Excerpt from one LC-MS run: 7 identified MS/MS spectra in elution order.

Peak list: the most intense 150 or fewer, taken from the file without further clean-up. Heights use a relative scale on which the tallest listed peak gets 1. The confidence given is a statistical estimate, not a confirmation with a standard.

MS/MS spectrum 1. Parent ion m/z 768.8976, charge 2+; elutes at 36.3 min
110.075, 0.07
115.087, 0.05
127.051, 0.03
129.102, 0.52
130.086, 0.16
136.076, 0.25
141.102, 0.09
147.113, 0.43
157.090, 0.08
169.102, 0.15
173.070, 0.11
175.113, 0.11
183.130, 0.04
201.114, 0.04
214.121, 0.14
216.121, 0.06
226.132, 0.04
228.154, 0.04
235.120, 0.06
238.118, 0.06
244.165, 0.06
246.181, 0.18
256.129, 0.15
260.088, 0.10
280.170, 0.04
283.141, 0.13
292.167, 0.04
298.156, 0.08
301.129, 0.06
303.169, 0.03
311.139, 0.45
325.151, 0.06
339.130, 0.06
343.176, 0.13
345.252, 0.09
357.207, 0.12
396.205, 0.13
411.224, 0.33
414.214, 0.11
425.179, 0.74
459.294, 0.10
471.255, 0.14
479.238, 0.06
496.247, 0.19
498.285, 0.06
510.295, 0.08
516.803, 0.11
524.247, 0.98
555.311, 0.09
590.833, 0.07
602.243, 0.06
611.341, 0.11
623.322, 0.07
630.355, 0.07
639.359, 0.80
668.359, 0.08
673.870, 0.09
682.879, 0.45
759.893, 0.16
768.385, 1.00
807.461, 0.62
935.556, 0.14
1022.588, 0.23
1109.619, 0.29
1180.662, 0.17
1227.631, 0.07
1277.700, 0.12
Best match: GDSPASSKPVTVTYK
Posterior probability: 0.99
Interpreted peaks: 639.359 y12^2+; 807.461 y7; 129.102 y1-H2O; 682.879 y13^2+; 147.113 y1; 411.224 y3; 1109.619 y10; 136.076 imm. Y; 1022.588 y9; 1180.662 y11; 130.086 y1-NH3; 759.893 precursor-H2O^2+; 256.129 int. SPA; 471.255 int. PASSK; 935.556 y8; 1277.700 y12; 611.341 y5; 260.088 b3; 673.870 y13-H2O^2+; 555.311 y10^2+; 510.295 y4; 630.355 y12-H2O^2+; 1227.631 b13; 590.833 y11^2+; 339.130 b4-H2O; 238.118 int. SPA-H2O; 602.243 b7; 292.167 y2-H2O; 303.169 int. SSK

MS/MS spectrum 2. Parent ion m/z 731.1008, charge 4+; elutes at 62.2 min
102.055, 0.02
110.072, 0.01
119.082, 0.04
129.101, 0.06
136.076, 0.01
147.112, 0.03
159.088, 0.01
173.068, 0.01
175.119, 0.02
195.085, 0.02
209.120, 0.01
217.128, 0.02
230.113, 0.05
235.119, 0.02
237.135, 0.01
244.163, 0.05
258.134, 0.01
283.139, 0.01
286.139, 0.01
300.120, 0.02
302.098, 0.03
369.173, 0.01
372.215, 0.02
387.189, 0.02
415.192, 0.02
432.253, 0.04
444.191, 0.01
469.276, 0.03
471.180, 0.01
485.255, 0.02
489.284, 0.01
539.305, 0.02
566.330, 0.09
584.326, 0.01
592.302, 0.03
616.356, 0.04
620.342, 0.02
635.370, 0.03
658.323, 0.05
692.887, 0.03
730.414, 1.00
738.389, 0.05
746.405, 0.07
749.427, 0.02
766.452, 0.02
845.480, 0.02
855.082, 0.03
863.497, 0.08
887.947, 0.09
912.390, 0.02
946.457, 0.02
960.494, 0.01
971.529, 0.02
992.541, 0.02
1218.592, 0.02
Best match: TQEPHVEEDDDELDGKLNYKPPPQK
Posterior probability: 0.90
Interpreted peaks: 566.330 y5; 129.101 y1-H2O; 230.113 b2; 855.082 y22^3+; 469.276 y4; 692.887 y12^2+; 635.370 y11^2+; 147.112 y1; 102.055 imm. E; 749.427 y13^2+; 971.529 y8; 110.072 imm. H; 286.139 int. LDG; 136.076 imm. Y

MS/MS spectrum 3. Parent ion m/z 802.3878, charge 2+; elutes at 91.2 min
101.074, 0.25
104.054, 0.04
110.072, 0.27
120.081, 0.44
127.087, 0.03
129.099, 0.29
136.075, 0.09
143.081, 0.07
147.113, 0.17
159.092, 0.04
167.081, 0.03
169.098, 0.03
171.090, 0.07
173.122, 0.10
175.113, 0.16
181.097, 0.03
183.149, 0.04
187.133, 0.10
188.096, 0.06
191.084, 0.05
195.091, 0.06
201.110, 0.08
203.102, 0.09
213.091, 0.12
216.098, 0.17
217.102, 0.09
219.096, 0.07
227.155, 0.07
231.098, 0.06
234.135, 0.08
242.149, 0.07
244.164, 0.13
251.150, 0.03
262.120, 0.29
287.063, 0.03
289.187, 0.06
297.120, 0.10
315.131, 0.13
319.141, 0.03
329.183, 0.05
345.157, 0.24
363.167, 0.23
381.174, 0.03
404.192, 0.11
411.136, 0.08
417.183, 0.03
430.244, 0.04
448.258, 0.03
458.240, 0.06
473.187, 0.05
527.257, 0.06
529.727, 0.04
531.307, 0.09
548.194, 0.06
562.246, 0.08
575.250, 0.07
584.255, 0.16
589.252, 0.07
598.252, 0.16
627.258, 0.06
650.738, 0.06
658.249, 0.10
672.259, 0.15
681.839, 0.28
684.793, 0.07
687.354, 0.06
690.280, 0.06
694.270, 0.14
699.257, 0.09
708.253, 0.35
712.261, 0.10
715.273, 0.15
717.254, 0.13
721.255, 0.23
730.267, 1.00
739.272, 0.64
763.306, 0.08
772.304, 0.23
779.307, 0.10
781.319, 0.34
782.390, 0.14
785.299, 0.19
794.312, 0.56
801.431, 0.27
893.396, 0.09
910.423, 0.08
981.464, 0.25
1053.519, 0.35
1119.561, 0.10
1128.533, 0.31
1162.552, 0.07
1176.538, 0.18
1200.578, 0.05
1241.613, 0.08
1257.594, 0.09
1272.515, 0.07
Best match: FNTLFAQGSYADAAK
Posterior probability: 0.99
Interpreted peaks: 120.081 imm. F; 1128.533 y11; 262.120 b2; 981.464 y10; 345.157 b3-H2O; 363.167 b3; 147.113 y1; 893.396 y9-NH3; 136.075 imm. Y; 910.423 y9; 1241.613 y12; 289.187 y3; 458.240 b4-H2O; 1200.578 b11

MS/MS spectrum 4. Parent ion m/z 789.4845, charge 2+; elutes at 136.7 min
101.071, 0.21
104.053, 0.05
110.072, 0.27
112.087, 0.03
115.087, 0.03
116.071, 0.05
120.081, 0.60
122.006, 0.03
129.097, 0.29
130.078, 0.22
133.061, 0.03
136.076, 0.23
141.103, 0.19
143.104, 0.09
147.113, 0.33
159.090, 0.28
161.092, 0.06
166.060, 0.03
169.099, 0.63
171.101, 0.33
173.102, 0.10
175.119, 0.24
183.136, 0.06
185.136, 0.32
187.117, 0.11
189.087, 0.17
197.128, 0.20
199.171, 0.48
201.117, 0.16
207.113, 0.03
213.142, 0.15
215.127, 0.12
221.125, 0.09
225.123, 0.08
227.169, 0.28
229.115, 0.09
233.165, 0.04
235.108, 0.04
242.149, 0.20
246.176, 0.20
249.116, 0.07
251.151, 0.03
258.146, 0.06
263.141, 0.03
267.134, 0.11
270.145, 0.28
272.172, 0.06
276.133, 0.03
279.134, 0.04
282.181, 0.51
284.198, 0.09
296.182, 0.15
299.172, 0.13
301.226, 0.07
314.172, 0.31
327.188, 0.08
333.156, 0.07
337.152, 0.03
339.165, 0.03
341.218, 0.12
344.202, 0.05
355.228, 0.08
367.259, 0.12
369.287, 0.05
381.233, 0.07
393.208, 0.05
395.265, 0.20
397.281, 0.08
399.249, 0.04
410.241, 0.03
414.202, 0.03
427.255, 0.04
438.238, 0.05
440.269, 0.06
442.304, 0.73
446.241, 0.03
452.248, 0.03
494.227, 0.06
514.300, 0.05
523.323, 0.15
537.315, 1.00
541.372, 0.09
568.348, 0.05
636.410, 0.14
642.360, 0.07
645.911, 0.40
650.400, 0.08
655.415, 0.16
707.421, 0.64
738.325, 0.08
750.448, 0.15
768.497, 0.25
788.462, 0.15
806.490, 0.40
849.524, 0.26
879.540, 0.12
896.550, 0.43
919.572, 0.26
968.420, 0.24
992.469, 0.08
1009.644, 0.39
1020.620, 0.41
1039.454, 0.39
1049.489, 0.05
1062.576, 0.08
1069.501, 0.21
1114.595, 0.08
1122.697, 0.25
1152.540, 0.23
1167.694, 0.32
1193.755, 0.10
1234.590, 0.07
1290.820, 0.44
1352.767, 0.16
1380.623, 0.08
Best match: STVPALLQLNVPVVK
Posterior probability: 0.99
Interpreted peaks: 442.304 y4; 282.181 int. PAL; 1290.820 y12; 896.550 y8; 645.911 y12^2+; 1009.644 y9; 147.113 y1; 270.145 b3-H2O; 768.497 y7; 101.071 imm. Q; 395.265 int. PALL; 189.087 b2; 655.415 y6; 523.323 int. PALLQ; 636.410 int. PALLQL; 879.540 y8-NH3; 1193.755 y11; 541.372 y5; 161.092 a2; 440.269 y8-NH3^2+; 438.238 b5-H2O; 410.241 int. NVPV

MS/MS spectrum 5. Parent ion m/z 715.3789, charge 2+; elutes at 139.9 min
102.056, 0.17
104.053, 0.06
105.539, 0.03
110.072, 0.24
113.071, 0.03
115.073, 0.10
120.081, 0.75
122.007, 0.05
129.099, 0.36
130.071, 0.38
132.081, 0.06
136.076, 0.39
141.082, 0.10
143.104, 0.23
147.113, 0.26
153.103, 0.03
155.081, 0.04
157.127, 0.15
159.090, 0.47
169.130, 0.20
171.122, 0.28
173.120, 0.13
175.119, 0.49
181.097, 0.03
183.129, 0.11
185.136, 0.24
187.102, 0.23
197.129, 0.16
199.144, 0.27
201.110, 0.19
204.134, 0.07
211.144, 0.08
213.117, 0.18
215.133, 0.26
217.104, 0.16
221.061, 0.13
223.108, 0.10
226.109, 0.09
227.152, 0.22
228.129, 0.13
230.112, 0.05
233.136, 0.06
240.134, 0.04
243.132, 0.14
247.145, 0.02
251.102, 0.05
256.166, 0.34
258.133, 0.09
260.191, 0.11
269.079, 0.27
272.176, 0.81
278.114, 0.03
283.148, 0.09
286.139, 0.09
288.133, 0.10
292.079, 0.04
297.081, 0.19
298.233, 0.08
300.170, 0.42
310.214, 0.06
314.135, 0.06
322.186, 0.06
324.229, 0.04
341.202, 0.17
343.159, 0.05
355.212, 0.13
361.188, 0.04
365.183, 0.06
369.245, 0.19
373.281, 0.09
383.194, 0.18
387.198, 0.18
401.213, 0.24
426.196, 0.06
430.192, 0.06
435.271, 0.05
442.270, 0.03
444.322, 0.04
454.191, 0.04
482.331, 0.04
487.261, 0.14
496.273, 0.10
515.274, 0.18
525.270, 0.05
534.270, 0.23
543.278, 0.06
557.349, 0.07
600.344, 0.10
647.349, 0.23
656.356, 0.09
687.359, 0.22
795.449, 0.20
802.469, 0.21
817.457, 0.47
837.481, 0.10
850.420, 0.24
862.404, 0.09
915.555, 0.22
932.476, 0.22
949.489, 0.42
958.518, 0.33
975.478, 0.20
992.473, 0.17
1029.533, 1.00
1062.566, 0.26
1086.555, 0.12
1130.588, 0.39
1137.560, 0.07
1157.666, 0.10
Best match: WLTPDGLIFPDR
Posterior probability: 0.99
Interpreted peaks: 1029.533 y9; 272.176 a2; 120.081 imm. F; 175.119 y1; 817.457 y7; 159.090 imm. W; 300.170 b2; 1130.588 y10; 401.213 b3; 647.349 y5; 534.270 y4; 932.476 y8; 387.198 y3; 383.194 int. PDGL; 515.274 y9^2+; 496.273 int. PDGLI; 286.139 int. DGL; 314.135 int. TPD

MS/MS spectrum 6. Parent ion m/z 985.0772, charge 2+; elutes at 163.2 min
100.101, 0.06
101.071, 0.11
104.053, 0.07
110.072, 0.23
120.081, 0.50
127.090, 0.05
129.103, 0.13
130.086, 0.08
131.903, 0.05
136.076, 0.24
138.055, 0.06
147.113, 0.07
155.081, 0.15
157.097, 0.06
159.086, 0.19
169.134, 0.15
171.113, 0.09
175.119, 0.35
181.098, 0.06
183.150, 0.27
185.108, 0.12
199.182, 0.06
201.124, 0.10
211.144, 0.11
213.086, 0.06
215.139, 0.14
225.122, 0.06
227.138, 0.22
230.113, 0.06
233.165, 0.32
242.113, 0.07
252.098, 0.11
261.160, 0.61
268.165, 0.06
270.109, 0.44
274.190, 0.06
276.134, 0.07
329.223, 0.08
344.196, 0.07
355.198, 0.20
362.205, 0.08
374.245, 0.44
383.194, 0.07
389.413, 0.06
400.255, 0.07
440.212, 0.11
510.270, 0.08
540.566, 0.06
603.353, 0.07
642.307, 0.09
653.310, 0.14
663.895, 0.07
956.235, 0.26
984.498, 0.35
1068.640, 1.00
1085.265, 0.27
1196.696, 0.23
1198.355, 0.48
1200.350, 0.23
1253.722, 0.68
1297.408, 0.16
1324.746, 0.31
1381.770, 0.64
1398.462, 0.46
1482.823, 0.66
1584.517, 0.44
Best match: FLLLTGAGGAPEVLALTAVR
Posterior probability: 0.99
Interpreted peaks: 1068.640 y10; 1253.722 y13; 1482.823 y16; 1381.770 y15; 261.160 b2; 120.081 imm. F; 374.245 b3; 175.119 y1; 233.165 a2; 1324.746 y14; 1196.696 y12; 215.139 int. LT; 171.113 int. AV; 274.190 y2; 230.113 int. TGA
Looks chimeric with: DGPLGETVLEC(+45.99)YNC(+45.99)GC(+45.99)R/2 at m/z 983.87, with 270.109 b3; 383.194 b4; 440.212 b5; 956.235 y7

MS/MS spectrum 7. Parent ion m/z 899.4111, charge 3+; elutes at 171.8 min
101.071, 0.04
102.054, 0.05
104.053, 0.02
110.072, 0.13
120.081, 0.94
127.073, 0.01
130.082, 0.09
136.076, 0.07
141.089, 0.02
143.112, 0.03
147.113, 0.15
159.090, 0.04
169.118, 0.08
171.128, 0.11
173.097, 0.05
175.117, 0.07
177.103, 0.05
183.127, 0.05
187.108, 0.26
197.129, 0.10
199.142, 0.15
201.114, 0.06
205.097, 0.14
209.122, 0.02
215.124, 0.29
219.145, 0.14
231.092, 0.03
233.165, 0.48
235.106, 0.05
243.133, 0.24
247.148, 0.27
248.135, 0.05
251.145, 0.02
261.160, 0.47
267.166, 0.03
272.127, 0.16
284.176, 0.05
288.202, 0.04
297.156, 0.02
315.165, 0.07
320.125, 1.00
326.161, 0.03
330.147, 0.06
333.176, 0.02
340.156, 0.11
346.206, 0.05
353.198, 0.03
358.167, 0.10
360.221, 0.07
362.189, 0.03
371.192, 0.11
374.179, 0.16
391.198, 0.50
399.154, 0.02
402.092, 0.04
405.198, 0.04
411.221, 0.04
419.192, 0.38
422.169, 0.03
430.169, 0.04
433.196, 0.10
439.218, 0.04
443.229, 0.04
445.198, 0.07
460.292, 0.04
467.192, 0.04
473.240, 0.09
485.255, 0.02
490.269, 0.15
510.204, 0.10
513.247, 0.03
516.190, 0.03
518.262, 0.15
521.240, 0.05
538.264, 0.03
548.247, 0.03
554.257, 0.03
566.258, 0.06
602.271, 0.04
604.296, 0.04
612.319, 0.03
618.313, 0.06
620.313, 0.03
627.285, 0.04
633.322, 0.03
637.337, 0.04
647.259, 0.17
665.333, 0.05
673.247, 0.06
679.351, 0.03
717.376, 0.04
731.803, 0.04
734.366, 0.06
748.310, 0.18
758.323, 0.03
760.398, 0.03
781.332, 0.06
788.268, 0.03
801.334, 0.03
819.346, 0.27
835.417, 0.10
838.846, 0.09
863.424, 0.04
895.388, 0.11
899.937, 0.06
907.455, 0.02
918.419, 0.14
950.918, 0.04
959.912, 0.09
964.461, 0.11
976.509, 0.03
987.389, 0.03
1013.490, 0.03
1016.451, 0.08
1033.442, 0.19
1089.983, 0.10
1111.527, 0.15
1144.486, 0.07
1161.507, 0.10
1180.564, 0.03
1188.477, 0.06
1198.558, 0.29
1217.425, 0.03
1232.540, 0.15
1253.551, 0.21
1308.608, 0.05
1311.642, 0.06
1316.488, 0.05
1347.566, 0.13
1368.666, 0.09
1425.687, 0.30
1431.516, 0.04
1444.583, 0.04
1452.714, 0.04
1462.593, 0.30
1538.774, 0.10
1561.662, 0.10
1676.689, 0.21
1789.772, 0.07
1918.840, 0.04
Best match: FGDVVFIEIDVDDAQDVATHC(+45.99)DVK
Posterior probability: 0.99
Interpreted peaks: 320.125 b3; 120.081 imm. F; 391.198 a4; 233.165 int. FI-CO; 261.160 int. FI; 419.192 b4; 1462.593 y13; 819.346 y7; 243.133 int. IE; 1676.689 y15; 1033.442 y9; 748.310 y6; 647.259 y5; 147.113 y1; 199.142 int. VV; 1232.540 y11; 490.269 a5; 518.262 b5; 918.419 y8; 205.097 b2; 110.072 imm. H; 1347.566 y12; 895.388 y16^2+; 371.192 int. GDVV; 1561.662 y14; 1161.507 y10; 510.204 y4; 1089.983 y19^2+; 959.912 y17^2+; 838.846 y15^2+; 1016.451 y18^2+; 1144.486 y10-NH3; 1789.772 y16; 781.332 y14^2+; 665.333 b6; 177.103 a2; 102.054 imm. E; 1444.583 y13-H2O; 950.918 y17-H2O^2+; 637.337 a6; 101.071 imm. Q; 731.803 y13^2+; 402.092 int. HC(+45.99)D; 801.334 y7-H2O; 760.398 b7-H2O; 907.455 b8

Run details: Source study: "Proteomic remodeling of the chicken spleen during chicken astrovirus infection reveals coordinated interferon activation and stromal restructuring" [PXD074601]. Species sampled: Gallus gallus. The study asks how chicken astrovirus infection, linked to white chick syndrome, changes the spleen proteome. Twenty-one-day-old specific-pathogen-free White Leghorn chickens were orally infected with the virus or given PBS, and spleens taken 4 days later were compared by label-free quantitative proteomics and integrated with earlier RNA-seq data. The sample: strain: specific-pathogen-free White Leghorn; material: spleen; time: 4 days post-infection. Digestion protease: trypsin. Spectra were acquired on Q Exactive.